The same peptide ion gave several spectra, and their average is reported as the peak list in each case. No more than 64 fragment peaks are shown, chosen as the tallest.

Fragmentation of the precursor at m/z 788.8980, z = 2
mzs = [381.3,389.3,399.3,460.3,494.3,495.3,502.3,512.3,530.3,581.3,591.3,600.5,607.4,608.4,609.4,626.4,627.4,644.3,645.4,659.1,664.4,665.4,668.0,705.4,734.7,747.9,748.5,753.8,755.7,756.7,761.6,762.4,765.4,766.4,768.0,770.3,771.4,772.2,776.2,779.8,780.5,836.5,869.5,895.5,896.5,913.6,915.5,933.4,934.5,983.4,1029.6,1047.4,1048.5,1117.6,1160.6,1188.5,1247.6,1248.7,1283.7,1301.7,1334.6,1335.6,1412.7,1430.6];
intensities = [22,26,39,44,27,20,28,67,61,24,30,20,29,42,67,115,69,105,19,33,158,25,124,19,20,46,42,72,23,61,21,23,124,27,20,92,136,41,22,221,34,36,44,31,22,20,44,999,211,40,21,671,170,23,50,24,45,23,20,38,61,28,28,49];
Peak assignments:
* 389.3 = y(3)
* 460.3 = y(4)
* 607.4 = y(5)
* 664.4 = y(6)
* 765.4 = y(7)
* 836.5 = y(8)
* 933.4 = y(9)
* 1047.4 = y(10)
* 1160.6 = y(11)
* 1247.6 = y(12)
* 1334.6 = y(13)
* 668.0 = y(13)++
* 530.3 = b(5)
* 644.3 = b(6)
* 1117.6 = b(11)
* 1188.5 = b(12)
* 1301.7 = b(13)
* 1430.6 = b(14)
* 915.5 = y(9)-H2O
* 399.3 = b(4)-H2O
* 512.3 = b(5)-H2O
* 626.4 = b(6)-H2O
* 895.5 = b(9)-H2O
* 1283.7 = b(13)-H2O
* 1412.7 = b(14)-H2O
* 502.3 = a(5)
* 779.8 = precursor-H2O++
* 645.4 = b(6) isotope
* 665.4 = y(6) isotope
* 766.4 = y(7) isotope
* 934.5 = y(9) isotope
* 1048.5 = y(10) isotope
* 1248.7 = y(12) isotope
* 1335.6 = y(13) isotope
Best match: IESSINPATGM(+15.99)ALEK (confidence 0.99)
Modifications: oxidation on M11
Share of listed intensity explained: 76%
Species: Schizosaccharomyces pombe
Residues the ladder does not order: I1-E2

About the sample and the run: Material from Schizosaccharomyces pombe was analysed. Fragmentation: CID. MS2 resolution: low (0.5 m/z tolerance).